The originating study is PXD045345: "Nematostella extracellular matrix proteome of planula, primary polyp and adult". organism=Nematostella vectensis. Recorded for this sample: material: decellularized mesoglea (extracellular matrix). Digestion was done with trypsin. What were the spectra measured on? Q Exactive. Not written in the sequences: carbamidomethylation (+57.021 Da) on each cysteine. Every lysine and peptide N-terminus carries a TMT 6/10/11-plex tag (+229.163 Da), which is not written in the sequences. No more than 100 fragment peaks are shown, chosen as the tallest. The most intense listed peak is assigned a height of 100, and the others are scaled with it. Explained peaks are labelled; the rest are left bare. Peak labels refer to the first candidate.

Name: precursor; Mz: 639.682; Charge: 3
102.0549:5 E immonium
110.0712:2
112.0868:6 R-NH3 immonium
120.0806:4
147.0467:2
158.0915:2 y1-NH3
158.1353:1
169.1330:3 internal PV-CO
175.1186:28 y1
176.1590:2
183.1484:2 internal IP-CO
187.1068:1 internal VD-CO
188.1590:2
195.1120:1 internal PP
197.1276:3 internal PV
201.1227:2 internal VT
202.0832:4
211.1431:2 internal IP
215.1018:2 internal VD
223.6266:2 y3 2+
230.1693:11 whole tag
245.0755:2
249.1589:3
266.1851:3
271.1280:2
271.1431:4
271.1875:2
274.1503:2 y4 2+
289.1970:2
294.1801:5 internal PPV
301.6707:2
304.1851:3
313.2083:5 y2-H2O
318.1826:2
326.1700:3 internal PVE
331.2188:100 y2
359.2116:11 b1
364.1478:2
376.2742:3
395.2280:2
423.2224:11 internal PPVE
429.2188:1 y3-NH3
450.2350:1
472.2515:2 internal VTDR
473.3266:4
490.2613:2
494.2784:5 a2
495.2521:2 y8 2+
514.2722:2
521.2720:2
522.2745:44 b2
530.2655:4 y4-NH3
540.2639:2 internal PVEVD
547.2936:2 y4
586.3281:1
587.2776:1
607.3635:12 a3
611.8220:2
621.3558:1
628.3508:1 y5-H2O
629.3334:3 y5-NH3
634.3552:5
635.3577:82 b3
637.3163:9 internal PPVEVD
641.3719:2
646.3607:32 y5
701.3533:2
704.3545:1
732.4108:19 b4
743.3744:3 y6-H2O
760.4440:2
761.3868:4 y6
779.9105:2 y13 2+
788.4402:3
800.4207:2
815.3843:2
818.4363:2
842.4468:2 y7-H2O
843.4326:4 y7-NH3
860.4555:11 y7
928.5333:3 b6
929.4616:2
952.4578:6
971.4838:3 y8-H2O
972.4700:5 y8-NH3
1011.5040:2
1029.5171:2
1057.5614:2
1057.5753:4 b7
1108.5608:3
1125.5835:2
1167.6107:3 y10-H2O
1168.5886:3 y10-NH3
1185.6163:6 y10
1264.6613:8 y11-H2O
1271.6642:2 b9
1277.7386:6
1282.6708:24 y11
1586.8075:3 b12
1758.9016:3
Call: EYIPPVEVDVTDRR
Chance of being right: 0.99
Modifications: only the fixed ones
Elemental formula: C82[13C]4H138N21[15N]O27
Monoisotopic mass: 1916.0206 Da
Matched intensity: 82%
Protein's organism: Nematostella vectensis
Stretches of unproven order: P5-V6